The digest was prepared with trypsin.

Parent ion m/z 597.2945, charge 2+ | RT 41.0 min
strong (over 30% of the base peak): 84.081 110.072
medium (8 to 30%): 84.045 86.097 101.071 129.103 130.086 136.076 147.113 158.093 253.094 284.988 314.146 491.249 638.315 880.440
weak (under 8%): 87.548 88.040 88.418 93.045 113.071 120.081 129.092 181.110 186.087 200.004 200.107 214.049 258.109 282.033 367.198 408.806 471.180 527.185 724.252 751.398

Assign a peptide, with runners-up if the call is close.
NAQEIFSQEK
Confidence: 99%
Also possible: none

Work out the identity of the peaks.
147.113 [y1]; 491.249 [y4]; 638.315 [y5]; 751.398 [y6]; 880.440 [y7]; 186.087 [b2]; 314.146 [b3]; 129.103 [y1-H2O]; 130.086 [y1-NH3]; 367.198 [y6-H2O++]; 158.093 [a2]; 84.045 [immonium E-H2O]; 84.081 [immonium K-NH3]; 86.097 [immonium L/I]; 101.071 [immonium Q]; 120.081 [immonium F]

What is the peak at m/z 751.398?
For m/z 751.398, the assignment is y6: the last 6 residues (IFSQEK), charge 1+.

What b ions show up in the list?
b2 and b3.

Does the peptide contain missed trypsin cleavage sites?
None were missed.